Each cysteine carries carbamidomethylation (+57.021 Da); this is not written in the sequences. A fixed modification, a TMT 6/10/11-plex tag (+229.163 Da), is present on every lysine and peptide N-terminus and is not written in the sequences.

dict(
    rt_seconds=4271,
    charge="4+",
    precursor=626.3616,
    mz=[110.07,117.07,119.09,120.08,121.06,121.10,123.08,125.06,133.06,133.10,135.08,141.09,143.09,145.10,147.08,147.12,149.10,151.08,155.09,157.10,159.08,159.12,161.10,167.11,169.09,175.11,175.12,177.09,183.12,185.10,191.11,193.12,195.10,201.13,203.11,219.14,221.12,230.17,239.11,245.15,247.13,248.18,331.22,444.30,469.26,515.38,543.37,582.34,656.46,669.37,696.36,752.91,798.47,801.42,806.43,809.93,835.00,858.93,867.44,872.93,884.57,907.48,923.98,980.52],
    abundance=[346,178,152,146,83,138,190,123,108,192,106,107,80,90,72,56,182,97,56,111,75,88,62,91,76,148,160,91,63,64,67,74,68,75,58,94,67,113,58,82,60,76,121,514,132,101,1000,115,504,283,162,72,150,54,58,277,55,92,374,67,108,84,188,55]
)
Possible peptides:
* TLVLLDNLNVRDTHSLFFR (prob. 99%)
Mods: only the fixed ones; Elemental formula: C111[13C]4H185N30[15N]O31; Calculated monoisotopic mass: 2501.3957 Da; Precursor error: +8.6 ppm; Share of listed intensity explained: 59%; Bond coverage: 14 of 18; Source protein: Dolichyl-diphosphooligosaccharide--protein glycosyltransferase 48 kDa subunit (Ddost, O54734); Protein positions: 32-50; Protein's organism: Mus musculus; Measured neutral mass: 2501.417 Da; Residues whose order the peaks leave open: N9-D12
Labelled peaks: {"imm H": 110.07, "imm F": 120.08, "y1": 175.12, "intact tag": 230.17, "internal TH": 239.11, "b1": 331.22, "b2": 444.30, "y3": 469.26, "a3": 515.38, "b3": 543.37, "y4": 582.34, "b4": 656.46, "y5": 669.37, "y11++": 696.36, "y12++": 752.91, "b12++": 798.47, "y13-NH3++": 801.42, "y6": 806.43, "y13++": 809.93, "y14-NH3++": 858.93, "y14++": 867.44, "b6": 884.57, "y7": 907.48, "y15++": 923.98, "y16++": 980.52}

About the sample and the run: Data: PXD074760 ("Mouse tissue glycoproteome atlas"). The specimen is from Mus musculus. Proteolytic enzyme: trypsin. Mass spectrometer Orbitrap Exploris 240, fragmentation HCD.